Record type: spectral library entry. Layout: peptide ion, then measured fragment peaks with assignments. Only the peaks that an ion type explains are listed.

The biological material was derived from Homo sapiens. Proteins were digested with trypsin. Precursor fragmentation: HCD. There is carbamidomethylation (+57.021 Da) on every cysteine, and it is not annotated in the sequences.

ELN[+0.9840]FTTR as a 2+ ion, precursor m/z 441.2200
120.0811 43 F immonium
158.0925 4 y1-NH3
175.1192 22 y1
201.1233 2 internal LN[+0.9840]-CO
203.1026 1 internal TT
215.1392 49 a2
225.1234 25 b2-H2O
229.1184 2 internal LN[+0.9840]
235.1081 22 internal N[+0.9840]F-CO
243.1342 3 b2
253.6396 2 y4-H2O(2+)
259.1416 6 y2-NH3
262.6462 2 y4(2+)
263.1023 4 internal N[+0.9840]F
276.1672 29 y2
311.1526 5 y5-H2O(2+)
340.1516 13 b3-H2O
359.2059 4 y3-H2O
360.1889 4 y3-NH3
364.1507 3 internal N[+0.9840]FT
377.2147 84 y3
506.2733 6 y4-H2O
524.2833 64 y4
621.2996 9 y5-H2O
622.2900 6 y5-NH3
639.3105 100 y5
752.3947 7 y6
Match confidence: secure

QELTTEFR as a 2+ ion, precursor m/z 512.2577
112.0870 1 R-NH3 immonium
120.0806 5 F immonium
158.0922 6 y1-NH3
175.1188 18 y1
185.0913 6 internal TT-H2O
187.1435 7 internal LT-CO
197.1286 4 internal LT-H2O
203.1025 3 internal TT
215.1380 8 internal LT
230.1129 15 a2
240.0974 39 b2-H2O
241.0817 13 b2-NH3
258.1081 14 b2
305.1604 9 y2-NH3
318.1605 1 y5-H2O(2+)
322.1864 68 y2
327.1688 1 y5(2+)
353.1807 9 b3-H2O
354.1631 9 b3-NH3
371.1895 4 b3
374.7027 2 y6-H2O(2+)
433.2185 2 y3-H2O
434.2024 1 y3-NH3
451.2283 25 y3
454.2261 1 b4-H2O
455.2121 9 b4-NH3
503.2525 92 precursor-H2O(2+)
534.2667 2 y4-H2O
535.2513 3 y4-NH3
552.2764 71 y4
635.3146 4 y5-H2O
653.3238 100 y5
684.3206 11 b6-H2O
748.4039 4 y6-H2O
766.4067 79 y6
877.4379 3 y7-H2O
895.4485 13 y7
Match confidence: secure